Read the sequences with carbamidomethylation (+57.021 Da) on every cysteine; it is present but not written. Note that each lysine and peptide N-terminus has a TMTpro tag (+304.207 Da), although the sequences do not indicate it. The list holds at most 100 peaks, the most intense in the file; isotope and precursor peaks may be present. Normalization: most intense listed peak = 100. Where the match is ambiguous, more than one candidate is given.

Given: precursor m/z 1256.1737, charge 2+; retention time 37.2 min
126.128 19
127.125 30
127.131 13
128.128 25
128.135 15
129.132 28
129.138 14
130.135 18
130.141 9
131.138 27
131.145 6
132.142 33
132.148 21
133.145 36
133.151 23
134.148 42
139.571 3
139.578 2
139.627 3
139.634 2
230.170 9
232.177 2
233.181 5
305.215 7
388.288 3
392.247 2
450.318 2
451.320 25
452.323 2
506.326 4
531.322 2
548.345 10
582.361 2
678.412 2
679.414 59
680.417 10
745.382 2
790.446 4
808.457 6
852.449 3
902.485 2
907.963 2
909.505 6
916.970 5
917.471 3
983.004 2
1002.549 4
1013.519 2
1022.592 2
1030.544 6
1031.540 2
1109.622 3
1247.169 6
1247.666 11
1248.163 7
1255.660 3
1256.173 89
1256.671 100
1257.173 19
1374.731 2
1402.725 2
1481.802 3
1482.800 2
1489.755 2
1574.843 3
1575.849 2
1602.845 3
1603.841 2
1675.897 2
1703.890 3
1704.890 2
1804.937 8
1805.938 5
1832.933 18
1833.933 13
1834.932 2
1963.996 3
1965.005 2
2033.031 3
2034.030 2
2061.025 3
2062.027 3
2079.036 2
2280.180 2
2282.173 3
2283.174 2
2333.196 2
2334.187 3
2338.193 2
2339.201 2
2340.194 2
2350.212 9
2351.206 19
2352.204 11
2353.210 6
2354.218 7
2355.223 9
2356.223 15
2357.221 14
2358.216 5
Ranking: {"SRPPCQPQFSLTEPMK": "almost certain"}
Mods: only the fixed ones | Theoretical neutral mass: 2510.3271 Da | Cleavages seen: 11 of 15 | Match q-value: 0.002 | Taxon: Homo sapiens | Precursor neutral mass: 2510.333 Da | Residues whose order the peaks leave open: P3-C5, P7-F9
Explained peaks: reporter at 126.128, reporter at 127.125, reporter at 127.131, reporter at 128.128, reporter at 128.135, reporter at 129.132, reporter at 129.138, reporter at 130.135, reporter at 130.141, reporter at 131.138, reporter at 131.145, reporter at 132.142, reporter at 132.148, reporter at 133.145, reporter at 133.151, reporter at 134.148, cleaved tag at 305.215, b(1) at 392.247, y(1) at 451.320, y(1) isotope at 452.323, b(2)-17 at 531.322, b(2) at 548.345, y(2) at 582.361, y(3) at 679.414, y(3) isotope at 680.417, b(10)^2+ at 745.382, y(4)-18 at 790.446, y(4) at 808.457, b(12)^2+ at 852.449, b(5) at 902.485, b(13)-18^2+ at 907.963, y(5) at 909.505, b(13)^2+ at 916.970, b(13)^2+ isotope at 917.471, a(6) at 1002.549, b(6)-17 at 1013.519, y(6) at 1022.592, b(6) at 1030.544, b(6) isotope at 1031.540, y(7) at 1109.622, prec-18^2+ at 1247.169, prec-17^2+ at 1247.666, prec-17^2+ isotope at 1248.163, prec^2+ at 1256.173, prec^2+ isotope at 1256.671, prec^2+ 2nd isotope at 1257.173, a(9) at 1374.731, b(9) at 1402.725, y(10) at 1481.802, y(10) isotope at 1482.800, b(10) at 1489.755, a(11) at 1574.843, a(11) isotope at 1575.849, b(11) at 1602.845, b(11) isotope at 1603.841, a(12) at 1675.897, b(12) at 1703.890, b(12) isotope at 1704.890, a(13) at 1804.937, a(13) isotope at 1805.938, b(13) at 1832.933, b(13) isotope at 1833.933, b(13) 2nd isotope at 1834.932, y(14) at 1963.996, y(14) isotope at 1965.005, a(15) at 2033.031, a(15) isotope at 2034.030, b(15) at 2061.025, b(15) isotope at 2062.027

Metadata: Species of origin: Homo sapiens. Thermal proteome profiling of 20 childhood B cell precursor acute lymphoblastic leukemia cell lines was used to detect functional proteoform groups from peptide melting curves and to link proteoform thermal stability to drug sensitivity. Each TMTpro 16-plex set combines eight heating temperatures (41–63 °C) of two cell lines and was deeply fractionated by HiRIEF before LC-MS/MS. Proteolytic enzyme: trypsin. The instrument in this experiment was Q Exactive HF; ions were fragmented by HCD.